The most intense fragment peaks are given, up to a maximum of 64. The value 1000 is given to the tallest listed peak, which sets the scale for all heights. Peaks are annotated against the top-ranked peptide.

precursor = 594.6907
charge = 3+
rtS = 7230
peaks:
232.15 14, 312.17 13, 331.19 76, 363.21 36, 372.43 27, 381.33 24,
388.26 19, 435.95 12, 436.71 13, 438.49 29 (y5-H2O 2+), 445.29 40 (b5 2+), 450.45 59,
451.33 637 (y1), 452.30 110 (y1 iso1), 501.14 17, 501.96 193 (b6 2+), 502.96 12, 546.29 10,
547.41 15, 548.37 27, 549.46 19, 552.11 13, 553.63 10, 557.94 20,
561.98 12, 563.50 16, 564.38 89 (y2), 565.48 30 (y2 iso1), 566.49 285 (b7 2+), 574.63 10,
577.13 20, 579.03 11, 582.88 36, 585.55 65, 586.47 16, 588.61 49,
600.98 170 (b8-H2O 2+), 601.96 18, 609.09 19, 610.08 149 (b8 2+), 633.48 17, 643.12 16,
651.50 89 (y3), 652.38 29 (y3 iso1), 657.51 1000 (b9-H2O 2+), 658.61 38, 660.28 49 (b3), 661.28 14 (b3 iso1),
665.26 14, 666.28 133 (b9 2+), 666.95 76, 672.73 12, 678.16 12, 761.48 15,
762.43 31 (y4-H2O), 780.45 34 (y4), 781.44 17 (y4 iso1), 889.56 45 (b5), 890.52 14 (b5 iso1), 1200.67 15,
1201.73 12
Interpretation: [TMTpro]-NQITQLESLK[TMTpro]
Reliability: very high
Modifications: a TMTpro tag on the N-terminus and a TMTpro tag on K10
Elemental formula: C66[13C]14H138N16[15N]4O24
Mass error: -2.3 ppm
Matched intensity: 77%
Cleavages seen: 6 of 9
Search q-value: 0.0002
Protein's organism: Homo sapiens
Precursor neutral mass: 1781.050 Da
Order not shown by the fragments: N1-I3, T4-Q5

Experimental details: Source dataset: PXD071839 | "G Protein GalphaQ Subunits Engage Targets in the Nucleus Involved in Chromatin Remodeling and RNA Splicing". Sample: Homo sapiens. Biotin labeling (500 µM, 1 h), streptavidin pulldown, on-bead trypsin digestion, TMT10plex labeling, high-pH reversed-phase fractionation into 8 fractions; nano-LC C18 on Orbitrap Fusion with multinotch SPS-MS3; Proteome Discoverer 2.4. Protease: trypsin. Instrument: Orbitrap Fusion; fragmentation: CID. Fragment m/z values are accurate only to about 0.5.